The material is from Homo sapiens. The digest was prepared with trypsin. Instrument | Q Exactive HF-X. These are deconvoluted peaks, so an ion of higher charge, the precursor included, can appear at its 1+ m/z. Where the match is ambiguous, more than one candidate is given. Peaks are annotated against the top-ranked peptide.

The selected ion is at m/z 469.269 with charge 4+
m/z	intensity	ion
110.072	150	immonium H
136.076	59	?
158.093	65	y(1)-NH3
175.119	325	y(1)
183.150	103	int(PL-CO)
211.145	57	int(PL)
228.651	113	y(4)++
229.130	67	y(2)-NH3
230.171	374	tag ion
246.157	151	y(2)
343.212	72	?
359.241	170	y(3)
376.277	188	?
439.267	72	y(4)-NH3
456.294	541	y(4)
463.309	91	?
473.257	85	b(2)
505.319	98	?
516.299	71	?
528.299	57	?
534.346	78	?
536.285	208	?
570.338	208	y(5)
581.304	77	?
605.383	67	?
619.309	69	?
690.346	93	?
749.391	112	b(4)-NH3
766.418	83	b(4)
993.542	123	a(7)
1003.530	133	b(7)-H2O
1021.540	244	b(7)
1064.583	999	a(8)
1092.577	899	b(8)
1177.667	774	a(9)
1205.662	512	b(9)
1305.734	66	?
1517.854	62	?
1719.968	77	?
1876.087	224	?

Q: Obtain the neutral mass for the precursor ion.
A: Computed: 1873.047 Da. Method: (m/z − 1.00728) × 4.

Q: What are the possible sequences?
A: [TMT6plex]-NEHRPASALVNPLAR
Reliability: high, 99%

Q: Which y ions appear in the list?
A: y1, y2, y3, y4 and y5.